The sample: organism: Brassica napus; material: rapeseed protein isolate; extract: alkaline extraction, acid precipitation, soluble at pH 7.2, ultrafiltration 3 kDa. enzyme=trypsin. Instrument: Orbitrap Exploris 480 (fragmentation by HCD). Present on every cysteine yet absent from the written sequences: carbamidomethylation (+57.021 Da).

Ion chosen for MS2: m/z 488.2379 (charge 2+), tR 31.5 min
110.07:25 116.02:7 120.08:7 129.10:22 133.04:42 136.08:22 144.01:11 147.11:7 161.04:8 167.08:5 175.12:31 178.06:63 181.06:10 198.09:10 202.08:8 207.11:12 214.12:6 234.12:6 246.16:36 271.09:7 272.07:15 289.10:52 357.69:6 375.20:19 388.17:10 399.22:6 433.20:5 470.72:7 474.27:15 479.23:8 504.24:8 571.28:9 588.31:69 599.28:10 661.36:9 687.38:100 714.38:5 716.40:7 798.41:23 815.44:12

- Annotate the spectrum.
  133.04,a1
175.12,y1
214.12,VN internal
246.16,y2
271.09,b2-H2O
272.07,b2-NH3
289.10,b2
375.20,y3
388.17,b3
399.22,y7-H2O^2
474.27,y4
479.23,precursor-H2O^2
571.28,y5-NH3
588.31,y5
687.38,y6
798.41,y7-NH3
815.44,y7

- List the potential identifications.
  CQVNVEAR
Est. probability: 0.99

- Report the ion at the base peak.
  m/z 687.38 represents y6, namely the last 6 residues (VNVEAR), charge 1+.

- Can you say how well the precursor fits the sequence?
  Calculation gives m/z 488.2375, hence an error of +0.9 ppm.